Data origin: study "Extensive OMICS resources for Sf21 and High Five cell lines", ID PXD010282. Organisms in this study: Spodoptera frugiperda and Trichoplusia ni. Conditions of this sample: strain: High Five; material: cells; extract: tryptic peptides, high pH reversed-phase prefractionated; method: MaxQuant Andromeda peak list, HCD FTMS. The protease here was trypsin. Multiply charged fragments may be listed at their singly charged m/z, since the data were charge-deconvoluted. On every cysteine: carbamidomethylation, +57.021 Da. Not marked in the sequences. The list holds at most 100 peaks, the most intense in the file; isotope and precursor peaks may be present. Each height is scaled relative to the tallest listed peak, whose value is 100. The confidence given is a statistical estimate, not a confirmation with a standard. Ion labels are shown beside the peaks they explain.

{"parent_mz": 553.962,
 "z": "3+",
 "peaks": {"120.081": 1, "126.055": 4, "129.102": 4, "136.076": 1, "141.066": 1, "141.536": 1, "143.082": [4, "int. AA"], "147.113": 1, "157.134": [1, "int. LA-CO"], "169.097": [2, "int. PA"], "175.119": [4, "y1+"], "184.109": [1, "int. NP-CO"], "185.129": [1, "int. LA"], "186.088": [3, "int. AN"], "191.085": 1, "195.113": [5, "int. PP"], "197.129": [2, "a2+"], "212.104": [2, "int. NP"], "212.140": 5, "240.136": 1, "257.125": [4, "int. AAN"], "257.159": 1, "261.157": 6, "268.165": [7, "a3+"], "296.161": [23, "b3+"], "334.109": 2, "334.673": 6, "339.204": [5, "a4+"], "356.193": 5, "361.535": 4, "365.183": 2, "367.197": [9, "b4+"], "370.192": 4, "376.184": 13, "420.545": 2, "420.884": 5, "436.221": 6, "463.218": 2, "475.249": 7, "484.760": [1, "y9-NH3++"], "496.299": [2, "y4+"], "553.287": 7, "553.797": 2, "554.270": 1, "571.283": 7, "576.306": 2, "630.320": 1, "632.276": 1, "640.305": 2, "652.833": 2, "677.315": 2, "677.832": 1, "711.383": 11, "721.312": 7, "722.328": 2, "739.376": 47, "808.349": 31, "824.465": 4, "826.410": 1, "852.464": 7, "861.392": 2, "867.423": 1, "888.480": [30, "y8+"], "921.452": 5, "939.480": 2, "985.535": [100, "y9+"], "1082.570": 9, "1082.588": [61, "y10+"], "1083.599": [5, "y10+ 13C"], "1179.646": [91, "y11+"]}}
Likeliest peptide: [Gln->pyro-Glu]-QLAANPPPPASHALHR
Assignment confidence: 0.99
Close rivals: none
Matched intensity: 60% | Cleavages seen: 8 of 15 | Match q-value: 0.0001 | Source protein: Zinc finger CCCH domain-containing protein 18 (LOC113501129, A0A7E5WBB9) | Protein positions: 741-756 | Protein's organism: Trichoplusia ni | Precursor neutral mass: 1658.864 Da | Stretches of unproven order: Q1-A3, P9-H12, A13-H15